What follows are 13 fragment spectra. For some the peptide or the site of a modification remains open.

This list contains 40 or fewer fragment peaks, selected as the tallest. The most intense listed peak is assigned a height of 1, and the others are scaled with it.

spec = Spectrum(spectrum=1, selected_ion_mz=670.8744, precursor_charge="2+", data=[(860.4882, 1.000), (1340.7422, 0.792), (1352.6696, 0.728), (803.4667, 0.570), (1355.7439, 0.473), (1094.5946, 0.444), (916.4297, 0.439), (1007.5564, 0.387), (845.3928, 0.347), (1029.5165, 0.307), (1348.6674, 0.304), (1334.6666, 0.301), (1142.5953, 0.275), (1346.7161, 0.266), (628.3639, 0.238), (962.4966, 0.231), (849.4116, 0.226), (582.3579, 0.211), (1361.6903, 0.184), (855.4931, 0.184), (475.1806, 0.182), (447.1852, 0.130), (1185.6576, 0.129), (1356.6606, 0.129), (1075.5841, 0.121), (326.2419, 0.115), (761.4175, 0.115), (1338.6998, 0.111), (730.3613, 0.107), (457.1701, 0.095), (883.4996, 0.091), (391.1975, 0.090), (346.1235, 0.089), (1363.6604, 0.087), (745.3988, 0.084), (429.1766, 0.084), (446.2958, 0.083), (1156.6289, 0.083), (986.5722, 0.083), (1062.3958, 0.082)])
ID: IADSVNLPLDGVK
Conf.: probable
Also possible: none close
PTMs: none | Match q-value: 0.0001 | Species: Mus musculus
Fragment ions:
628.3639,y6+
855.4931,y8+
1156.6289,y11+
1340.7422,precursor+

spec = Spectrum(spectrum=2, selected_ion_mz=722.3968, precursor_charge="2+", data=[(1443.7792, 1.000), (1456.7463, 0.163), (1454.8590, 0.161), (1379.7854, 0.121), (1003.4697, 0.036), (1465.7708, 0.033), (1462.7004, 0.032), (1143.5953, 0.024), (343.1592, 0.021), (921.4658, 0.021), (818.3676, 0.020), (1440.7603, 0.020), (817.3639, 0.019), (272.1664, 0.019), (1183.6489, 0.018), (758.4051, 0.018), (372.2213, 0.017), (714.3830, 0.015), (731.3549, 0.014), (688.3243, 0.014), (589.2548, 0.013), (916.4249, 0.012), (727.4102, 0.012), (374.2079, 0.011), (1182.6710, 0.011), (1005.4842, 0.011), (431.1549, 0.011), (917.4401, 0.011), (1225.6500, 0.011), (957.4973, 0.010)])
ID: LM[Oxidation]LLEKDVNPGAK
Conf.: probable
Also possible: none close
PTMs: oxidation on M2 | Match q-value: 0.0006 | Species: Mus musculus
Fragment ions:
372.2213,y4+
374.2079,b3+
727.4102,b6-NH3+
957.4973,y9+
1183.6489,y11+
1443.7792,precursor+

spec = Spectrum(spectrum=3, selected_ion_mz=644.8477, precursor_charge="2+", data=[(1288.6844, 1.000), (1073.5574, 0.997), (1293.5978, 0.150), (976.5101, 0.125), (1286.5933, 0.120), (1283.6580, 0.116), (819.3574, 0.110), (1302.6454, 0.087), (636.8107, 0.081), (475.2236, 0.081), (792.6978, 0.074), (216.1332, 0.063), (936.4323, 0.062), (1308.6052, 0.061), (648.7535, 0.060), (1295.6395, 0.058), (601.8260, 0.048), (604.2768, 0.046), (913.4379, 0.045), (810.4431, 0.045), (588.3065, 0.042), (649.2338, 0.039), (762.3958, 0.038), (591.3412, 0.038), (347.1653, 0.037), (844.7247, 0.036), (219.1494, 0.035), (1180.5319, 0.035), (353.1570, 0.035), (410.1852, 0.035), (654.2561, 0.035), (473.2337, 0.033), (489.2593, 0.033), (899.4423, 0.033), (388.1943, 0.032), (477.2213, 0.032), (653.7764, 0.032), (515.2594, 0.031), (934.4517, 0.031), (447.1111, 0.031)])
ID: SKPPNVTAFEAK
Conf.: uncertain
Also possible: none close
Fragment ions:
216.1332,b2+
976.5101,y9+
1073.5574,y10+
1288.6844,precursor+

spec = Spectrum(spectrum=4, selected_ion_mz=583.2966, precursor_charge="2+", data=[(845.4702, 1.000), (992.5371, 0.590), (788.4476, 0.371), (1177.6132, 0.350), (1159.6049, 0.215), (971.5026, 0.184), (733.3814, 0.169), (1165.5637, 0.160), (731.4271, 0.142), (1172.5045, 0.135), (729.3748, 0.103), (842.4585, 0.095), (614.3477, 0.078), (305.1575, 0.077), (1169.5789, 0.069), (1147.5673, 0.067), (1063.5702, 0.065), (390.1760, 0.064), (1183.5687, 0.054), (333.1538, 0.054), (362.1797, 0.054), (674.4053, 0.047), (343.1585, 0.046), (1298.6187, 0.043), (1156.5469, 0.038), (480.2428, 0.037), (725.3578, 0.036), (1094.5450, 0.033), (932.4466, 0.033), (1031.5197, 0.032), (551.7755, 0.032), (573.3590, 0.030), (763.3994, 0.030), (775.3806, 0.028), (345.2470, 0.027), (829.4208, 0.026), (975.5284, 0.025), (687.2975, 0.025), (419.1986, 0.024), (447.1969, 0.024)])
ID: ATM[Oxidation]LGDVSSLR
Conf.: uncertain
Also possible: none close
Fragment ions:
733.3814,y7+
1094.5450,y10+

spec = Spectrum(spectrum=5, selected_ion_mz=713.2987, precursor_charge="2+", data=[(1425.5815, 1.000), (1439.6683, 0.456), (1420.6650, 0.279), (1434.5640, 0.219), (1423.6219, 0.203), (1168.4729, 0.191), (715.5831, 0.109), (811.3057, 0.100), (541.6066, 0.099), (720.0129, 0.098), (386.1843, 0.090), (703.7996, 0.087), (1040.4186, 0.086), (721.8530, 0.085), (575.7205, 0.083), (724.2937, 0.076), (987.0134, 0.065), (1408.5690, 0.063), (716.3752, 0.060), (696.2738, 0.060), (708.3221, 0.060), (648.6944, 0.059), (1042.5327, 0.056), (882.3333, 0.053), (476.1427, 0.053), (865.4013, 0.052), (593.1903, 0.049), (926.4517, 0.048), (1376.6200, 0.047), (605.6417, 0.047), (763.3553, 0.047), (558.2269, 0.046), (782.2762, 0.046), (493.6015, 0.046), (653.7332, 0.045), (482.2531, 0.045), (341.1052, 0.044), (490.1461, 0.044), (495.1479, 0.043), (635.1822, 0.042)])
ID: AWQGTADGGMM[Oxidation]ER
Conf.: uncertain
Also possible: AWQGTADGGM[Oxidation]MER (uncertain)
These differ only in where the modification sits.
Species: Mus musculus
Fragment ions (top candidate):
386.1843,b3+
696.2738,y6+
811.3057,y7+
882.3333,y8+
1040.4186,y10+
1168.4729,y11+
1425.5815,precursor+

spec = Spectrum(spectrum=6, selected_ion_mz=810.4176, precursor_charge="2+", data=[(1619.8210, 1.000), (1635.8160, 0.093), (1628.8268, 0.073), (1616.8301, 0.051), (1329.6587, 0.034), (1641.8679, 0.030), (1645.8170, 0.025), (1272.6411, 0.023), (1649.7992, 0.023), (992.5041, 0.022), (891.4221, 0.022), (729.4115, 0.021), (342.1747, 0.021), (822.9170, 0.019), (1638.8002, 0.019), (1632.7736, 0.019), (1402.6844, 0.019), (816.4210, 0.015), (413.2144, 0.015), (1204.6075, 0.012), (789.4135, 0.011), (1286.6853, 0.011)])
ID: YLLDRDDPSDVLAK
Conf.: uncertain
Also possible: none close
Fragment ions:
729.4115,y7+
891.4221,b7+
1402.6844,b12+
1619.8210,precursor+

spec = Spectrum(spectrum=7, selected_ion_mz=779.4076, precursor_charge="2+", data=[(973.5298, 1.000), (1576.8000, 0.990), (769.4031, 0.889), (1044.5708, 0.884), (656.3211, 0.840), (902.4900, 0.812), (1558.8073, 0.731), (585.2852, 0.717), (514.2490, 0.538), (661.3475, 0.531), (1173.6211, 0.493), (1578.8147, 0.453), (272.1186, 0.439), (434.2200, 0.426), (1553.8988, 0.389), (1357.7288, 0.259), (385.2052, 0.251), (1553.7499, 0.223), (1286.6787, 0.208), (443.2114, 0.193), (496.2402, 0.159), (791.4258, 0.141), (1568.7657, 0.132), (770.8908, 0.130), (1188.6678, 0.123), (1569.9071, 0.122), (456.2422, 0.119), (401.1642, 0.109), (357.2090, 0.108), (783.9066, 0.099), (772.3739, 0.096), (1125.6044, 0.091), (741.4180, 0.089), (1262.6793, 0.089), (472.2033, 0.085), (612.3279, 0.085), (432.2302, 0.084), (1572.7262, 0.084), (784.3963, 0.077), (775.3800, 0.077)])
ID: AEALEAAIQNLSEAK
Conf.: secure
Also possible: none close
PTMs: none | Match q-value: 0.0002 | Species: Mus musculus
Fragment ions:
357.2090,a4+
385.2052,b4+
434.2200,y4+
443.2114,EALE internal
496.2402,b5-H2O+
514.2490,b5+
585.2852,b6+
656.3211,b7+
661.3475,y6+
769.4031,b8+
770.8908,precursor-NH3++
772.3739,y7-NH3+
902.4900,y8+
973.5298,y9+
1044.5708,y10+
1173.6211,y11+
1286.6787,y12+
1357.7288,y13+

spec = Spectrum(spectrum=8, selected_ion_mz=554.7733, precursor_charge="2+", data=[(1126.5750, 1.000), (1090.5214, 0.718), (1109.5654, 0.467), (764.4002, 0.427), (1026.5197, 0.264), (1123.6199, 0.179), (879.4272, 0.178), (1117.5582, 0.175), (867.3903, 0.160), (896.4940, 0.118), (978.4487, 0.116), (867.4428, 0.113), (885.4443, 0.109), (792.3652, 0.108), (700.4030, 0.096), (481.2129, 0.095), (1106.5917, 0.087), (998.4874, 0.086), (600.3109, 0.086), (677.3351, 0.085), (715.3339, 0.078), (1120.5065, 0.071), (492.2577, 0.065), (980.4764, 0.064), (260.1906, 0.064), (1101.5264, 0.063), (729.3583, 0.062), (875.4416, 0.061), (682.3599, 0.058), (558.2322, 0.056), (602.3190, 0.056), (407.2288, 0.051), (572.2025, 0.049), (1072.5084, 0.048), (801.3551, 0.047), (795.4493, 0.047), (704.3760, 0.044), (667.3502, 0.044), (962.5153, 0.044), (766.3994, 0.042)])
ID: QTDPM[Oxidation]IM[Oxidation]LK
Conf.: probable
Also possible: none close
PTMs: oxidation on M5 and oxidation on M7 | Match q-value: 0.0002 | Species: Mus musculus
Fragment ions:
407.2288,y3+
572.2025,b5-NH3+
667.3502,y5+
700.4030,y6-CH4SO+
764.4002,y6+
879.4272,y7+
980.4764,y8+

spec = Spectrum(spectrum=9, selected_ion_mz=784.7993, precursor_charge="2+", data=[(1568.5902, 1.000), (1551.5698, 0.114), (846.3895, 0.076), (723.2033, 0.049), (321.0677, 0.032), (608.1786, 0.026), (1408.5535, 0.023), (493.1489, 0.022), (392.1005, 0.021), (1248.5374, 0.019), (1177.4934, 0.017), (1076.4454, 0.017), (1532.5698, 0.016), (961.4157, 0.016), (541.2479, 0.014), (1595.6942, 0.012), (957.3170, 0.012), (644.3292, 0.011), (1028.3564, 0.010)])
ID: C[Carbamidomethyl]C[Carbamidomethyl]RDQGEEEEEK
Conf.: uncertain
Also possible: none close
Fragment ions:
321.0677,b2+
1248.5374,y10+
1408.5535,y11+
1568.5902,precursor+

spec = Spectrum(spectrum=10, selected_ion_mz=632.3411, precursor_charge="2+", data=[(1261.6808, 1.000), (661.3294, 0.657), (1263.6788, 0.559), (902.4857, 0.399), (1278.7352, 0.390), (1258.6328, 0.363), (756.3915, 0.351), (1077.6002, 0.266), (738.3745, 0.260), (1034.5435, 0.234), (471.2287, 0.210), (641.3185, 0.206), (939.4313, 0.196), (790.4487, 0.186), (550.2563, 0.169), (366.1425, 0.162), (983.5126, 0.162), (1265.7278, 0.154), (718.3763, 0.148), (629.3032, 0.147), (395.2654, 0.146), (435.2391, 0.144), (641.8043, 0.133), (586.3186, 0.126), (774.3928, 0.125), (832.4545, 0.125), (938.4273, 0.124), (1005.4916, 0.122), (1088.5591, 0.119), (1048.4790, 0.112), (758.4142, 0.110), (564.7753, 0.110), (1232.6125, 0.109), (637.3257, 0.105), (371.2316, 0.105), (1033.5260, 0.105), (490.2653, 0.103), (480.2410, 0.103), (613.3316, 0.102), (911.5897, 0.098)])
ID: LLVNYPEPYR
Conf.: probable
Also possible: none close
PTMs: none | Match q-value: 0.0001 | Species: Mus musculus
Fragment ions:
435.2391,y3+
586.3186,b5-NH3+
661.3294,y5+
938.4273,y7+
1263.6788,precursor+

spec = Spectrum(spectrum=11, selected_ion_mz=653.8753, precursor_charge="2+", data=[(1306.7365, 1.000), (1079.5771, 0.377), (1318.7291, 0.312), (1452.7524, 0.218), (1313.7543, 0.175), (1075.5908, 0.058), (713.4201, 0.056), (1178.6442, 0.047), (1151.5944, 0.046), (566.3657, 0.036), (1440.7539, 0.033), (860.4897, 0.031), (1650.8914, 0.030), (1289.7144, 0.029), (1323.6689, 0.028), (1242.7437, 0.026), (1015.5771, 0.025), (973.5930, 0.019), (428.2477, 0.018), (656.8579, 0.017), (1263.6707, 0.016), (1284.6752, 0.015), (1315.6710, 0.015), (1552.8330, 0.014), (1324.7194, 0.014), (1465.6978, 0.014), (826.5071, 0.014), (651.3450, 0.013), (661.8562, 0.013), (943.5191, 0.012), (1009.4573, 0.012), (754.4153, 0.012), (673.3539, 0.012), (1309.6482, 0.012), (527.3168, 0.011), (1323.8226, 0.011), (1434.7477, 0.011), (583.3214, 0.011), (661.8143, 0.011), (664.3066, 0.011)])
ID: KVPLDM[Oxidation]SLFLK
Conf.: probable
Also possible: none close
PTMs: oxidation on M6 | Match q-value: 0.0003 | Species: Mus musculus
Fragment ions:
754.4153,y6+
1015.5771,y9-CH4SO+
1079.5771,y9+
1178.6442,y10+
1306.7365,precursor+

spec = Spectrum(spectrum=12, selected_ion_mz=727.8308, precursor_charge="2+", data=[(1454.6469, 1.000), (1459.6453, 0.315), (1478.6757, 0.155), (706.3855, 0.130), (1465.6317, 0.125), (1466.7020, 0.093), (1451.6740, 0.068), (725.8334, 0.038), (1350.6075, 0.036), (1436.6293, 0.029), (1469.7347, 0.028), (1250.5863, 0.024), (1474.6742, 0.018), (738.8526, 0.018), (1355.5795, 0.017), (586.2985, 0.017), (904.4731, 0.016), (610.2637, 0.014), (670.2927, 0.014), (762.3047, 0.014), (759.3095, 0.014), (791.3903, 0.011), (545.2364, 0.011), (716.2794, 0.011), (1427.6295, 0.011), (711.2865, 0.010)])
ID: VNELC[Carbamidomethyl]KDFC[Carbamidomethyl]NR
Conf.: uncertain
Also possible: none close
Fragment ions:
711.2865,y5+
1355.5795,y10+
1454.6469,precursor+

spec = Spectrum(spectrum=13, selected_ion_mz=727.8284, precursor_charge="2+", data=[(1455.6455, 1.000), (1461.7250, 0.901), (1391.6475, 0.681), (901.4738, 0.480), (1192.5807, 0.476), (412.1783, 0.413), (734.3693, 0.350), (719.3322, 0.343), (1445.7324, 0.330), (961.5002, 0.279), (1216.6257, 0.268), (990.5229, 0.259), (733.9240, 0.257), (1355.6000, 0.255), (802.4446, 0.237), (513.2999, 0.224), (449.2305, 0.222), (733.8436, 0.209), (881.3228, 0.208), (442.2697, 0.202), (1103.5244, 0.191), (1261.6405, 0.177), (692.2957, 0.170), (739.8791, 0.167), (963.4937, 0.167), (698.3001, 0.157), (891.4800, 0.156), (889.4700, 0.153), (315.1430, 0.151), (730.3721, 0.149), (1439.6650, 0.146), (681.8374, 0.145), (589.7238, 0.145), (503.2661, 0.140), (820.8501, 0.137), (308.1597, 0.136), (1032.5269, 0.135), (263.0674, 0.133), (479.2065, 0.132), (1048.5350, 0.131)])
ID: DM[Oxidation]SDTSDLWQIK
Conf.: probable
Also possible: none close
PTMs: oxidation on M2 | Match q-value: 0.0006 | Species: Mus musculus
Fragment ions:
263.0674,b2+
802.4446,y6+
881.3228,b8+
889.4700,y7+
990.5229,y8+
1192.5807,y10+

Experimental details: The sample comes from Mus musculus. Digestion of the proteins employed trypsin. For these measurements the instrument was timsTOF Pro 2. Multiply charged fragments may be listed at their singly charged m/z, since the data were charge-deconvoluted.